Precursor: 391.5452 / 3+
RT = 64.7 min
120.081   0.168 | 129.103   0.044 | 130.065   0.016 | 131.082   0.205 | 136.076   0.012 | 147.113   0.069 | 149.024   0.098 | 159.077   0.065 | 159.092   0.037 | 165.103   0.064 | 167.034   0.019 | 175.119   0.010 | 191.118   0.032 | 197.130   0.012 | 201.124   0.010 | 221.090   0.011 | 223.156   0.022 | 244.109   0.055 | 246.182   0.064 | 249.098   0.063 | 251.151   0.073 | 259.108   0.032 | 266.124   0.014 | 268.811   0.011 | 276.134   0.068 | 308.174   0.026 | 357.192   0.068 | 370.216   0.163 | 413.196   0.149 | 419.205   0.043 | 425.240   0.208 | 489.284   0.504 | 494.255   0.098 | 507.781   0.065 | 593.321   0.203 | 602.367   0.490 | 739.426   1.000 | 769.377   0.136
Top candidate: SAFQHLGWVK
Confidence in the match: 99%
Also possible: none in contention
Modified residues: none
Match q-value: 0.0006
Organism: Homo sapiens
Precursor neutral mass: 1171.614 Da
Cleavage: one end was not made by the enzyme
Interpreted peaks:
  147.113 y1+
  246.182 y2+
  489.284 y4+
  602.367 y5+
  739.426 y6+
  370.216 y6++
  507.781 y8++
  159.077 b2+
  129.103 y1-H2O+
  131.082 a2+
  223.156 int(HL-CO)
  244.109 int(GW)
  251.151 int(HL)
  266.124 int(QH)
  276.134 int(FQ)
  308.174 int(HLG)
  357.192 int(LGW)
  413.196 int(FQH)
  494.255 int(HLGW)
  120.081 immonium F
  159.092 immonium W

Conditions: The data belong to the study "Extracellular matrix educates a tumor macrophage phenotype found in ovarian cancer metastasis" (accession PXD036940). The biological material was derived from Homo sapiens. The study asks whether the tumor extracellular matrix directly educates tumor-associated macrophage phenotypes in ovarian cancer omental metastasis. Patient metastatic tissues were decellularized, and their ECM composition was profiled by ECM-focused proteomics; these profiles were grouped into ECM composition groups and related to disease score and immune cell counts. Monocytes were then cultured on the decellularized tissues. The sample: clinical group: ovarian cancer metastasis; extract: ECM enrichment, urea solubilization, trypsin digest. enzyme=trypsin. Analysis was carried out on Q Exactive.